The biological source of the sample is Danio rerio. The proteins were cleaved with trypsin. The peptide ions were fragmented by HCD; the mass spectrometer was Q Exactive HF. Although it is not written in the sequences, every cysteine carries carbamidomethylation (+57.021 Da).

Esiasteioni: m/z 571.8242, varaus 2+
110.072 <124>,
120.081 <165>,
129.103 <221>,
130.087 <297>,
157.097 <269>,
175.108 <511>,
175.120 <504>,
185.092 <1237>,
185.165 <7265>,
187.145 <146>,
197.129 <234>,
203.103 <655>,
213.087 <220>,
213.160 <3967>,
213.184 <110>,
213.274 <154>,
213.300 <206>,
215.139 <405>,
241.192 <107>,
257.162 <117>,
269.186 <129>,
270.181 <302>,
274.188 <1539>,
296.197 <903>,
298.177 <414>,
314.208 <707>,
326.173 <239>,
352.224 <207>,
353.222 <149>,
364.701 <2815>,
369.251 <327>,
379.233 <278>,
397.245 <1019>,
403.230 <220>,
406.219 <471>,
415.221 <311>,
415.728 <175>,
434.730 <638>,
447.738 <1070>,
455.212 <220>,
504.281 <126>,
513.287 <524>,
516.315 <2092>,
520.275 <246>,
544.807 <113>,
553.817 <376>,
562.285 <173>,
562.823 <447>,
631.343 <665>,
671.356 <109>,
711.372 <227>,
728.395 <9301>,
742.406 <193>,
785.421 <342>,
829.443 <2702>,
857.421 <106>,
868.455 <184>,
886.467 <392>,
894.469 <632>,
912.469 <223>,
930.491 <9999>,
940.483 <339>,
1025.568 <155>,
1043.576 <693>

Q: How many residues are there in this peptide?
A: A total of 10 residues.

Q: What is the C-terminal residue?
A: Arginine, symbol R.

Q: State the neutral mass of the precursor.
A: Evaluating 2 × (m/z − 1.00728) gives 1141.634 Da.

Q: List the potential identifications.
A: VLTTPDLEVR (prob. 99%)

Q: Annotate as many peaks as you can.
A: 930.491 y8, 728.395 y6, 185.165 a2, 213.160 b2, 364.701 y6^2+, 829.443 y7, 516.315 y4, 274.188 y2, 185.092 int(PD-CO), 397.245 b4-H2O, 296.197 b3-H2O, 314.208 b3, 1043.576 y9, 631.343 y5, 203.103 int(TT), 513.287 y9-H2O^2+, 175.108 int(TT-CO), 175.120 y1, 406.219 y7-H2O^2+, 562.823 parent-H2O^2+, 215.139 int(LT), 415.221 y7^2+, 326.173 int(PDL), 197.129 int(LT-H2O), 711.372 y6-NH3, 403.230 y3, 213.087 int(PD), 455.212 int(PDLE), 1025.568 y9-H2O, 187.145 int(LT-CO), 257.162 y2-NH3

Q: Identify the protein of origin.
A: Coatomer subunit beta (copb1, Q66HV4), residues 328 to 337.

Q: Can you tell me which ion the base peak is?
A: m/z 930.491: y8, the last 8 residues (TTPDLEVR), charge 1+.

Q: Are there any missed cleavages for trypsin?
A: It has none.